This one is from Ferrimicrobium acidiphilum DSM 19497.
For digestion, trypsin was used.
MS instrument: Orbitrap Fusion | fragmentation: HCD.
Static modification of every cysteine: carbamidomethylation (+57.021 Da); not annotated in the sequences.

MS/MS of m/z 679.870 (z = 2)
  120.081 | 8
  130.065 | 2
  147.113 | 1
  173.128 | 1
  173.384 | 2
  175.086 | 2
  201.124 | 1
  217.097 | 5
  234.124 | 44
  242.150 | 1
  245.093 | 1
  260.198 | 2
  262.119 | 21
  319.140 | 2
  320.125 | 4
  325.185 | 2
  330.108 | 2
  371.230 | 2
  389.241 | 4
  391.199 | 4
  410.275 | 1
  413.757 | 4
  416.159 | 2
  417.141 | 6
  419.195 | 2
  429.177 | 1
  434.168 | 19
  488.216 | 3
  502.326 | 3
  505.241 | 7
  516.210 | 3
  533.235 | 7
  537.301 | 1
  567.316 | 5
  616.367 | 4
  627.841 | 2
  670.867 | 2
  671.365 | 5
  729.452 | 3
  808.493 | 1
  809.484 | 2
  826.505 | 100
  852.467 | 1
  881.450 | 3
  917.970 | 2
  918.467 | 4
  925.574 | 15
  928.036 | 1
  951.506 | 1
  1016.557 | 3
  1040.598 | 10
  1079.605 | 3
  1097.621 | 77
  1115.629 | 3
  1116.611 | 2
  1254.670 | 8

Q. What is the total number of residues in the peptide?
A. The peptide is 12 residues long.

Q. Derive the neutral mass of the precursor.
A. A neutral mass of 1357.725 Da follows from (m/z − 1.00728) × 2.

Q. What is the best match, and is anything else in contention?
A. NFGDVPLNIELK
Certainty: 99%

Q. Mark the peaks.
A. 120.081 is imm. F; 147.113 is y1+; 234.124 is a2+; 245.093 is b2-NH3+; 260.198 is y2+; 262.119 is b2+; 319.140 is b3+; 320.125 is int. FGD; 325.185 is int. PLN; 371.230 is y3-H2O+; 389.241 is y3+; 413.757 is y7++; 416.159 is b4-H2O+; 417.141 is b4-NH3+; 419.195 is int. FGDV; 434.168 is b4+; 502.326 is y4+; 505.241 is a5+; 516.210 is b5-NH3+; 533.235 is b5+; 567.316 is int. PLNIE; 616.367 is y5+; 670.867 is prec-H2O++; 671.365 is prec-NH3++; 729.452 is y6+; 808.493 is y7-H2O+; 809.484 is y7-NH3+; 826.505 is y7+; 925.574 is y8+; 1040.598 is y9+; 1079.605 is y10-H2O+; 1097.621 is y10+

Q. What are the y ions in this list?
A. y1, y2, y3, y4, y5, y6, y7, y8, y9 and y10.

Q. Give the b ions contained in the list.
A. b2, b3, b4 and b5.

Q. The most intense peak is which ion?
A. At m/z 826.505: y7+, corresponding to the last 7 residues (PLNIELK), charge 1+.

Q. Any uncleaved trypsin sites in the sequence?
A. None present.